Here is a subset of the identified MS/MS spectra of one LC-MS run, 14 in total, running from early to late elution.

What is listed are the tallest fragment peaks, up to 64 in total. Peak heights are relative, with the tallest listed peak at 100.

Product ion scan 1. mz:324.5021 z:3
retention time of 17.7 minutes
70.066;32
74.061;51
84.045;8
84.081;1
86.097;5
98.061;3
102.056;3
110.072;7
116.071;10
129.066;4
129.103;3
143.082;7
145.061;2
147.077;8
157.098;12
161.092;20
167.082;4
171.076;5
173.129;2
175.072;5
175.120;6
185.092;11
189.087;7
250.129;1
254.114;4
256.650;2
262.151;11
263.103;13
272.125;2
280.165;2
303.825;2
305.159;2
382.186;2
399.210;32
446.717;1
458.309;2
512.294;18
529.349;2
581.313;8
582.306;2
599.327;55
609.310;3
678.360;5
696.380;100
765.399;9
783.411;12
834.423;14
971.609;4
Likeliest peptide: TSSPSLHSR
Confidence in the match: firm, 99%
Fragment assignments: imm(P) 70.066; a1 74.061; imm(L/I) 86.097; imm(H) 110.072; int. SS-CO 147.077; int. SP-CO 157.098; a2 161.092; int. SP-H2O 167.082; b2-H2O 171.076; int. SS 175.072; y1 175.120; int. SP 185.092; b2 189.087; int. SSP-H2O 254.114; y4^2+ 256.650; y2 262.151; int. SSP 272.125; y3-NH3 382.186; y3 399.210; y4 512.294; y5-H2O 581.313; y5-NH3 582.306; y5 599.327; y6 696.380; y7-H2O 765.399; y7 783.411

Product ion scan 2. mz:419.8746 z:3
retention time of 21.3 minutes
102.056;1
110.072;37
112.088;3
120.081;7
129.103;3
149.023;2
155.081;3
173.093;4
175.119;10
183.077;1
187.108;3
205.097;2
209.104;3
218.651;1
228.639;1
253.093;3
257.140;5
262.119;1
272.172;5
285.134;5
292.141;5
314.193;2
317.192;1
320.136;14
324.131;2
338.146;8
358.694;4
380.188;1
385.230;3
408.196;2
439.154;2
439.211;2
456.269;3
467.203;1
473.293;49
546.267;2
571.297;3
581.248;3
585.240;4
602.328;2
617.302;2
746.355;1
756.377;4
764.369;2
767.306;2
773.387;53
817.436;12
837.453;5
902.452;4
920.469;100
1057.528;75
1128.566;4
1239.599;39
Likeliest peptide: EAHFGGADAARR
Confidence in the match: firm, 99%
Fragment assignments: a1 102.056; imm(H) 110.072; imm(R-NH3) 112.088; imm(F) 120.081; a2 173.093; y1 175.119; b2-H2O 183.077; int. FG 205.097; int. AH 209.104; y4-NH3^2+ 228.639; int. HF-CO 257.140; int. FGG 262.119; int. HF 285.134; y2-NH3 314.193; b3-H2O 320.136; b3 338.146; y7^2+ 358.694; y3-NH3 385.230; y4-NH3 456.269; b4-H2O 467.203; y4 473.293; y5-NH3 571.297; b6-H2O 581.248; y8-NH3 756.377; b8-H2O 767.306; y9-H2O 902.452; y9 920.469; y10 1057.528; y11 1128.566

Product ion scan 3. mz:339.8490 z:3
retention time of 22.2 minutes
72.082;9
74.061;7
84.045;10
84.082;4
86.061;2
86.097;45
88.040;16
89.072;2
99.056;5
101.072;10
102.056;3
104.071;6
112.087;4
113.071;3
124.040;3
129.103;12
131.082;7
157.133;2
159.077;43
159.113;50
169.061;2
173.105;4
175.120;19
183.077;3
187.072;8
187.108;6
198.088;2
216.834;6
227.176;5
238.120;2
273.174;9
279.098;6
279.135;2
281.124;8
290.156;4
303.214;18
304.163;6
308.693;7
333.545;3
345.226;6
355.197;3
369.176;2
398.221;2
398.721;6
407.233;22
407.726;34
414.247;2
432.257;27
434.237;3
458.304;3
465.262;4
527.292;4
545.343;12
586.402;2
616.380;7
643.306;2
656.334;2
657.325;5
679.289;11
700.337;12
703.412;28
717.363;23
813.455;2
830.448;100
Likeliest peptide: DAQSAIEKR
Confidence in the match: firm, 99%
Fragment assignments: imm(E-H2O) 84.045; imm(K-NH3) 84.082; imm(L/I) 86.097; a1 88.040; imm(Q) 101.072; imm(E) 102.056; imm(R-NH3) 112.087; a2 159.077; b2-H2O 169.061; y1 175.120; b2 187.072; y4^2+ 273.174; y2 303.214; y5^2+ 308.693; y7-H2O^2+ 407.233; y7-NH3^2+ 407.726; y3-H2O 414.247; y3 432.257; y4 545.343; y5 616.380; y6 703.412; y7-H2O 813.455

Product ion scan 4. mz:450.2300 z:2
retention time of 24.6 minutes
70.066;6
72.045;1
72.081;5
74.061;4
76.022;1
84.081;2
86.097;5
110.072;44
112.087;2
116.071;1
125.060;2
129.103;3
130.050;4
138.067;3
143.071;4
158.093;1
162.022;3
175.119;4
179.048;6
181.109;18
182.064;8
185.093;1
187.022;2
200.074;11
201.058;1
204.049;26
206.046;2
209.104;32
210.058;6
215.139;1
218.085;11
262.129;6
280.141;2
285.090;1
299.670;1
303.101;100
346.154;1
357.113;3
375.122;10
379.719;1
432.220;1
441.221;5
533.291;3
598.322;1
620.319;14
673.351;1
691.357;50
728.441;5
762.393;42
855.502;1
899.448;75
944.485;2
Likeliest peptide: HAASGLMGR
Confidence in the match: firm, 99%
Fragment assignments: imm(L/I) 86.097; imm(H) 110.072; imm(R-NH3) 112.087; y1-NH3 158.093; y1 175.119; a2 181.109; b2 209.104; b3-H2O 262.129; b3 280.141; y3-NH3 346.154; prec-H2O^2+ 441.221; y5 533.291; y6 620.319; y7-H2O 673.351; y7 691.357; y8 762.393; prec 899.448

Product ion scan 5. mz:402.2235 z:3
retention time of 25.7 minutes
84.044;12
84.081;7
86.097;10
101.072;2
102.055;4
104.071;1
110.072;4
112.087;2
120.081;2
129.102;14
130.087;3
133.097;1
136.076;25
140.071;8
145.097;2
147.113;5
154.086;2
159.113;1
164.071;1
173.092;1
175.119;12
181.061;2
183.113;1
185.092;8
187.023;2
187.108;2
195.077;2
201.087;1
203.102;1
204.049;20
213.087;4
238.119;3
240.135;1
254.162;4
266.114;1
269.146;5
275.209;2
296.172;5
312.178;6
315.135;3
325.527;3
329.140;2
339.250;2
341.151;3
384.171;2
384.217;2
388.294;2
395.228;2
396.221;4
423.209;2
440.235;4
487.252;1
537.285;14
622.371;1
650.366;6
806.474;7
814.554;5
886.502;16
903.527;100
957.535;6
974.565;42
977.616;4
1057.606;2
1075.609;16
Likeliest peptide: ETAPRLPQHR
Confidence in the match: firm, 99%
Fragment assignments: imm(E-H2O) 84.044; imm(L/I) 86.097; imm(Q) 101.072; a1 102.055; imm(H) 110.072; imm(R-NH3) 112.087; int. TA-CO 145.097; int. TA 173.092; y1 175.119; a2 203.102; b2-H2O 213.087; int. PR 254.162; y4^2+ 269.146; y2 312.178; y8^3+ 325.527; y6-NH3^2+ 395.228; prec-H2O^3+ 396.221; y3-NH3 423.209; y3 440.235; y4 537.285; y5 650.366; y6 806.474; y7-NH3 886.502; y7 903.527; y8-NH3 957.535; y8 974.565; y9-H2O 1057.606; y9 1075.609

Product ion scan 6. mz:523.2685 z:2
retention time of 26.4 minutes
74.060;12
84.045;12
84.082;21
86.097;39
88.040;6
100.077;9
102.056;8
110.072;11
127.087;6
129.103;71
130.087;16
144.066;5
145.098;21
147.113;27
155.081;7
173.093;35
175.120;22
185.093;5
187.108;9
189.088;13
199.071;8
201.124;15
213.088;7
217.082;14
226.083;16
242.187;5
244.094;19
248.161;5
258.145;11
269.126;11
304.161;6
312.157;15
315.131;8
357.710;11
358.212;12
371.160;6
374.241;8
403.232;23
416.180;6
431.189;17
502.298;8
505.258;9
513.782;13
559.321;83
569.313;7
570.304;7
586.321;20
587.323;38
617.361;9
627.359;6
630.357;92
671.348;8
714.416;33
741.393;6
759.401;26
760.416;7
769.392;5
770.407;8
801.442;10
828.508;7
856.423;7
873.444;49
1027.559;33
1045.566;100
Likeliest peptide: ATNEAGVVER
Confidence in the match: firm, 99%
Fragment assignments: imm(T) 74.060; imm(E-H2O) 84.045; imm(E) 102.056; a2 145.098; b2-H2O 155.081; b2 173.093; y1 175.120; b3-H2O 269.126; y2 304.161; int. NEA 315.131; y3 403.232; b4 416.180; y4 502.298; y5 559.321; y6 630.357; y7-H2O 741.393; y7 759.401; y8-NH3 856.423; y8 873.444

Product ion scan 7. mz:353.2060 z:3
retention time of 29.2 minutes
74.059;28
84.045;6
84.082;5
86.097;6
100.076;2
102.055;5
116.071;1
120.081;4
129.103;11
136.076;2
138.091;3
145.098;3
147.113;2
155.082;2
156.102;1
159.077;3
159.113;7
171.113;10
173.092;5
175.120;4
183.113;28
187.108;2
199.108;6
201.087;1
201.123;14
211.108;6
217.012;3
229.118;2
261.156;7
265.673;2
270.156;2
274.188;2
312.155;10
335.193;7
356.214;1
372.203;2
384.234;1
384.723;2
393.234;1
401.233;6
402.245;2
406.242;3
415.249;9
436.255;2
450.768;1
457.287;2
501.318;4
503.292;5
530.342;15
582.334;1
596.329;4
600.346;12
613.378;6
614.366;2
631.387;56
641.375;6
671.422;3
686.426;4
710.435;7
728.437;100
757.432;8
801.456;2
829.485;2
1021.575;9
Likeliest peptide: EVTPTGRLGK
Confidence in the match: firm, 99%
Fragment assignments: y1^2+ 74.059; imm(E-H2O) 84.045; imm(K-NH3) 84.082; imm(L/I) 86.097; a1 102.055; y1-H2O 129.103; y1 147.113; int. TG 159.077; y3^2+ 159.113; int. LG 171.113; y2-NH3 187.108; int. TP 199.108; a2 201.123; b2-H2O 211.108; b2 229.118; y5^2+ 265.673; b3-H2O 312.155; y7-NH3^2+ 356.214; int. GRLG 384.234; y8-H2O^2+ 406.242; y8^2+ 415.249; y5 530.342; int. PTGRLG 582.334; y6-H2O 613.378; y6-NH3 614.366; y6 631.387; y7-H2O 710.435; y7 728.437; y8 829.485

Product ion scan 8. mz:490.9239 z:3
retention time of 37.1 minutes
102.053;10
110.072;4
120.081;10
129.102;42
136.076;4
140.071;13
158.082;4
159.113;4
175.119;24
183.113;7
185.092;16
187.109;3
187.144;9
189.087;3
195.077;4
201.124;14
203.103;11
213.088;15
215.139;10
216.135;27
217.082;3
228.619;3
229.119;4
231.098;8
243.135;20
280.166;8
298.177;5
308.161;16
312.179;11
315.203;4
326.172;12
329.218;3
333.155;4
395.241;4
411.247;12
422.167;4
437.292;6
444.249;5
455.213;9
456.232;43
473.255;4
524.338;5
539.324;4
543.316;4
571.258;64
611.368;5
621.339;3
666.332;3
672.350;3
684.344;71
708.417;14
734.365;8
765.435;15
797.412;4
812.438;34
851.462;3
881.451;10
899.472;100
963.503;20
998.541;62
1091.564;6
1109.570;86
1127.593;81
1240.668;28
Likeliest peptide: ETIEVSKIDGSHR
Confidence in the match: firm, 99%
Fragment assignments: imm(H) 110.072; int. VS-CO 159.113; y1 175.119; int. VS 187.109; int. TI-CO 187.144; int. EV-CO 201.124; a2 203.103; b2-H2O 213.088; int. TI 215.139; int. SK 216.135; y4^2+ 228.619; int. EV 229.119; b2 231.098; int. IE 243.135; y2 312.179; int. VSK 315.203; b3-H2O 326.172; int. SKI 329.218; int. EVSK 444.249; b4-H2O 455.213; y4 456.232; y5 571.258; y6-H2O 666.332; y6 684.344; y7 812.438; y8 899.472; y9 998.541; y10-H2O 1109.570; y11 1240.668

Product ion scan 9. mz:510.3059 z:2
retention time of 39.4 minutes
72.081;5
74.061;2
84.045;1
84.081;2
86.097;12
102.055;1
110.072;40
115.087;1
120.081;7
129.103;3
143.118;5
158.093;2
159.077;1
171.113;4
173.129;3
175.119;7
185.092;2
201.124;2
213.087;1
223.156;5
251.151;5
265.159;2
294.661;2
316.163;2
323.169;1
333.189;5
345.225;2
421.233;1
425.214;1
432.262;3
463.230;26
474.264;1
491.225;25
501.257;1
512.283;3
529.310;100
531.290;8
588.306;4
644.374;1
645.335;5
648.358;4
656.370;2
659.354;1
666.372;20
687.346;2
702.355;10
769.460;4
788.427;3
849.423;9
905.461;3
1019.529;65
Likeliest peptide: HLIVTSPPR
Confidence in the match: good, 90%
Fragment assignments: imm(V) 72.081; imm(T) 74.061; imm(L/I) 86.097; imm(H) 110.072; y1-NH3 158.093; y1 175.119; a2 223.156; b2 251.151; y6 656.370; y7 769.460
Looks chimeric with: ETSGIGEARV (2+, m/z 509.76): y3 345.225; y4 474.264; y5 531.290; y6 644.374; y8 788.427

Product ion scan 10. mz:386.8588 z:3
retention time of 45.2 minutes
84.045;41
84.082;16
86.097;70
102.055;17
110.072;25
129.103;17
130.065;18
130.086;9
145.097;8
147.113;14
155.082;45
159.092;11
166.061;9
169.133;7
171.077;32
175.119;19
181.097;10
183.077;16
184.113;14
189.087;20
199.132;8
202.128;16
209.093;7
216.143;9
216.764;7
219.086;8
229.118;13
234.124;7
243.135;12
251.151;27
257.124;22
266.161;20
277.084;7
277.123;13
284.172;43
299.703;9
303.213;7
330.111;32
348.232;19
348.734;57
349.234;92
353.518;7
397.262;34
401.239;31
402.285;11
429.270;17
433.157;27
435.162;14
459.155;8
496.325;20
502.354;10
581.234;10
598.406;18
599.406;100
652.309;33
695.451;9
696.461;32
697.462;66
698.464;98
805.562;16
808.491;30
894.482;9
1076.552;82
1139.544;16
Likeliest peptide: EAM(ox)EWVIHK
Confidence in the match: firm, 99%
Fragment assignments: imm(E-H2O) 84.045; imm(K-NH3) 84.082; imm(L/I) 86.097; a1 102.055; imm(H) 110.072; y1-H2O 129.103; y1-NH3 130.086; y1 147.113; imm(W) 159.092; b2-H2O 183.077; y3^2+ 199.132; y2-H2O 266.161; y2 284.172; b3-H2O 330.111; b4-H2O 459.155; y4 496.325; y7-CH4SO 894.482

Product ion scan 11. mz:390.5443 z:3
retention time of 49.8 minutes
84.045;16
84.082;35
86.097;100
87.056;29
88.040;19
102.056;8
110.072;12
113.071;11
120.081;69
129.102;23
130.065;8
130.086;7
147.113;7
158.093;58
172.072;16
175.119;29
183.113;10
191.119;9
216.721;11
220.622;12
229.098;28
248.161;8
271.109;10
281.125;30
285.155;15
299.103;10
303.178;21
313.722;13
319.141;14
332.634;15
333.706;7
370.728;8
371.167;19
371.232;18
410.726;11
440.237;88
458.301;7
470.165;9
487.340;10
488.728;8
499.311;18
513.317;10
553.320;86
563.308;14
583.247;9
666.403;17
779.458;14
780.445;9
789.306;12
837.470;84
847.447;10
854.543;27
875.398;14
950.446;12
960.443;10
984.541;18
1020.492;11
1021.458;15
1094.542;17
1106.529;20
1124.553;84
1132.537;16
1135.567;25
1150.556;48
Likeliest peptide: NAFGNIIHQR
Confidence in the match: firm, 99%
Fragment assignments: imm(Q-NH3) 84.045; imm(L/I) 86.097; a1 87.056; imm(H) 110.072; imm(F) 120.081; a2 158.093; int. GN 172.072; y1 175.119; y3^2+ 220.622; int. GNI 285.155; y2 303.178; int. FGN 319.141; y5^2+ 333.706; y7-NH3^2+ 410.726; y3 440.237; y4 553.320; y5 666.403; y6 780.445; y7 837.470; y8 984.541

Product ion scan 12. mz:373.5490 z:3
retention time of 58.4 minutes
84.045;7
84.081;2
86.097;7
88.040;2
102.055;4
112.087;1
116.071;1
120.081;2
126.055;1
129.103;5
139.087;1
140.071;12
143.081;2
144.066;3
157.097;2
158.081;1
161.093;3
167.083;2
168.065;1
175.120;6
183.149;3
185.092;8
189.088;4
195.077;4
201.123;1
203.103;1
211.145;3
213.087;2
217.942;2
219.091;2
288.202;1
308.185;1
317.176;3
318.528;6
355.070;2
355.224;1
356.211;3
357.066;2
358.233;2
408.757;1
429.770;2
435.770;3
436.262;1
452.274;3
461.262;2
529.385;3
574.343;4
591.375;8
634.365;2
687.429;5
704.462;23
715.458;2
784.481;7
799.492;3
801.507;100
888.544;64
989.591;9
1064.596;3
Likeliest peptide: ETSPLLRFR
Confidence in the match: firm, 99%
Fragment assignments: imm(E-H2O) 84.045; imm(L/I) 86.097; a1 102.055; imm(R-NH3) 112.087; imm(F) 120.081; int. SP-CO 157.097; int. TS-CO 161.093; int. SP-H2O 167.083; y1 175.120; int. PL-CO 183.149; int. SP 185.092; int. TS 189.088; a2 203.103; int. PL 211.145; b2-H2O 213.087; y7-H2O^2+ 435.770; y7-NH3^2+ 436.262; y3-NH3 461.262; y4-NH3 574.343; y4 591.375; y5-NH3 687.429; y5 704.462; y6-NH3 784.481; y6 801.507; y7 888.544; y8 989.591

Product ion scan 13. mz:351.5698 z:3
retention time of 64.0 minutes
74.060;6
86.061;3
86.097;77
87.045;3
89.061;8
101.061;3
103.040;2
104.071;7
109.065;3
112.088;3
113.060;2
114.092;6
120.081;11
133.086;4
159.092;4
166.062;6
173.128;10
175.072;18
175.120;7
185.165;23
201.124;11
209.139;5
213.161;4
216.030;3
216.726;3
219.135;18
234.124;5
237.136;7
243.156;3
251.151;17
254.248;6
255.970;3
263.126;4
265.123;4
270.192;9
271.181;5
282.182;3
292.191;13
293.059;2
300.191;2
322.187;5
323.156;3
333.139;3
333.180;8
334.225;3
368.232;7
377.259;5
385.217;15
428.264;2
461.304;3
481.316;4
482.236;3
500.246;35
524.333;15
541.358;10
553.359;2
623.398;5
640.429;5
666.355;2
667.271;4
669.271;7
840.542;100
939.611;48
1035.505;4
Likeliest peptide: IVSLVPRLR
Confidence in the match: firm, 99%
Fragment assignments: imm(L/I) 86.097; imm(R-NH3) 112.088; int. SL-CO 173.128; y1 175.120; a2 185.165; int. SL 201.124; b2 213.161; y2-H2O 270.192; y4^2+ 271.181; b3-H2O 282.182; b3 300.191; y6^2+ 377.259; y8-H2O^2+ 461.304; y4-NH3 524.333; y4 541.358; y5-NH3 623.398; y5 640.429; y7 840.542; y8 939.611

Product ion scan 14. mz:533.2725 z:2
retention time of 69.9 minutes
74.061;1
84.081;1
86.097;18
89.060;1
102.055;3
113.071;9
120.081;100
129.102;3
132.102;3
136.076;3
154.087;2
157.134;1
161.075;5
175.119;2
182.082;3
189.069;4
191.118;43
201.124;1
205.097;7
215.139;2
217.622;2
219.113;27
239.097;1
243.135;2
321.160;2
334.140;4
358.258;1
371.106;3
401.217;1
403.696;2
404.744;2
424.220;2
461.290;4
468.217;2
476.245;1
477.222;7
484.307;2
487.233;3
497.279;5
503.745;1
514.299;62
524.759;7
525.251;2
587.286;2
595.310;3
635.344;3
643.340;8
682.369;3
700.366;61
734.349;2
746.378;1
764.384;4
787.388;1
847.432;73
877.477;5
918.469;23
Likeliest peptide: FAFGEPREL
Confidence in the match: firm, 99%
Fragment assignments: imm(L/I) 86.097; imm(E) 102.055; imm(F) 120.081; y1 132.102; a2 191.118; int. FG 205.097; b2 219.113; y2-H2O 243.135; int. FGE 334.140; y7^2+ 424.220; y4 514.299; prec-NH3^2+ 524.759; y5 643.340; y6 700.366; b7-H2O 787.388; y7 847.432; y8 918.469

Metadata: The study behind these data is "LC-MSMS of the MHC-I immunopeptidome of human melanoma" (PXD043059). The sample under study is from Homo sapiens. Note that the peptides were measured with no protease digestion. Acquisition was done on orbitrap.